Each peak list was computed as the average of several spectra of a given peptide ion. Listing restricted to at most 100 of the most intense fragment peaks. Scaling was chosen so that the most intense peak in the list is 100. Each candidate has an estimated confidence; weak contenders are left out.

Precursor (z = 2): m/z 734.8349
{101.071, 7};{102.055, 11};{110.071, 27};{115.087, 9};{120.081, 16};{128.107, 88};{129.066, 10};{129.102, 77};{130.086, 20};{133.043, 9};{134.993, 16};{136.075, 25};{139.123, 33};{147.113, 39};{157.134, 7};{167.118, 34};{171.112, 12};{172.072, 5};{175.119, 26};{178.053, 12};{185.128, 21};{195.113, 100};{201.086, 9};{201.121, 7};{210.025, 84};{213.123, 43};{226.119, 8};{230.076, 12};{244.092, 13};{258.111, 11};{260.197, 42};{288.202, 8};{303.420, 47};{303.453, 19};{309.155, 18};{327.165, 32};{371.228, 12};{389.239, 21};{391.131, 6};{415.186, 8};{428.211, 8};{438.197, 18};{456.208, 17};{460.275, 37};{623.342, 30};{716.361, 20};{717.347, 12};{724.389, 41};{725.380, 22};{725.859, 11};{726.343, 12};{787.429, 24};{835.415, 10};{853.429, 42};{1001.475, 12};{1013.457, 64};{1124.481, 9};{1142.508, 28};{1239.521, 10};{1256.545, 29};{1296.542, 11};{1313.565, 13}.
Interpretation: (+42.01)-LGNEC(+57.02)ETYAELK 99%
Modified residues: acetylation on the N-terminus and carbamidomethylation on C5
Explained intensity: 66%
Bonds covered: 11 of 11
Protein: Maltoporin (lamB, P02943)
Species: Escherichia coli
Annotation: 102.055 (immonium E); 128.107 (a1); 129.102 (y1-H2O); 130.086 (y1-NH3); 133.043 (immonium C(cam)); 136.075 (immonium Y); 147.113 (y1); 172.072 (GN internal); 185.128 (a2); 195.113 (b2-H2O); 201.086 (AE internal); 213.123 (b2); 244.092 (NE internal); 260.197 (y2); 309.155 (b3-H2O); 327.165 (b3); 371.228 (y3-H2O); 389.239 (y3); 391.131 (C(+57.02)ET internal); 428.211 (a4); 438.197 (b4-H2O); 456.208 (b4); 460.275 (y4); 623.342 (y5); 724.389 (y6); 725.380 (y6 iso1); 835.415 (y7-H2O); 853.429 (y7); 1013.457 (y8); 1124.481 (y9-H2O); 1142.508 (y9); 1239.521 (y10-NH3); 1256.545 (y10); 1296.542 (y11-NH3); 1313.565 (y11)

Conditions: Origin (species): Escherichia coli. Fragmentation | HCD.